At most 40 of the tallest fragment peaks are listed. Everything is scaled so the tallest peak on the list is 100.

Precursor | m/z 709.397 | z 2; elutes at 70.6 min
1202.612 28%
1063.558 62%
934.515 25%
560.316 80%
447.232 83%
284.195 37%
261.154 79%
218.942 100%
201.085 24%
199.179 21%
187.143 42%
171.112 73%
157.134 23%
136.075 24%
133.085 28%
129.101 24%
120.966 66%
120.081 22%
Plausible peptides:
1. LGLAEFNILWNK, probability 0.99
PTMs: none
Elemental formula: C68H104N16O17
Theoretical neutral mass: 1416.7765 Da
Explained intensity: 61%
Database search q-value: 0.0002
Source protein: Calpain-1 catalytic subunit (MGC81785, Q6AX93)
Position in protein: 604-615
Order taken from the database: L1-G2, F6-I8, N11-K12
Identified fragments: 120.081: imm F, 129.101: y1-18, 171.112: b2, 201.085: AE internal, 261.154: y2, 284.195: b3, 447.232: y3, 560.316: y4, 934.515: y7, 1063.558: y8

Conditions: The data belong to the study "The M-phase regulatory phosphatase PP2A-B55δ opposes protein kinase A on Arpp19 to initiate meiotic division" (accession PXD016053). The sample analysed here came from Xenopus laevis. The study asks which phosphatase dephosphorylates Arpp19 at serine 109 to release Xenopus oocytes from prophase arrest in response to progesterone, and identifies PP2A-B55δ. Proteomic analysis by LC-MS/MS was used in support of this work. The peptides result from digestion with trypsin. Data acquired on Q Exactive Plus.